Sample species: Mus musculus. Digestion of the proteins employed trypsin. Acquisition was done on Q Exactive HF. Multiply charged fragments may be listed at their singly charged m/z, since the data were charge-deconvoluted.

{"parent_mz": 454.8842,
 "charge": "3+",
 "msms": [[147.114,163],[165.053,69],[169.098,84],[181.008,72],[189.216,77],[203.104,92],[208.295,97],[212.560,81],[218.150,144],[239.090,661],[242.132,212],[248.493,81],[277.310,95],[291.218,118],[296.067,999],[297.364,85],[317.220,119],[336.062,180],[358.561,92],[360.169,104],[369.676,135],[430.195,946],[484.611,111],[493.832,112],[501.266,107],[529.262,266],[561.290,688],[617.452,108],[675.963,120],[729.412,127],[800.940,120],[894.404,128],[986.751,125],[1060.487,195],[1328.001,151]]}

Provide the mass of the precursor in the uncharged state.
Multiplying (m/z − 1.00728) by 3 gives a neutral mass of 1361.631 Da.

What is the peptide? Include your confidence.
KGDEVDGTDEVAK
How sure: secure, 99%

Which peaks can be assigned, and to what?
147.114 is y1, 169.098 is b2-17, 218.150 is y2, 317.220 is y3, 430.195 is b4, 501.266 is a5, 529.262 is b5, 561.290 is y5

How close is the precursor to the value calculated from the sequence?
Compared with the calculated m/z (454.8843), the error amounts to -0.2 ppm.

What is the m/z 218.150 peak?
The peak at m/z 218.150 comes from y2, that is, the last 2 residues (AK), charge 1+.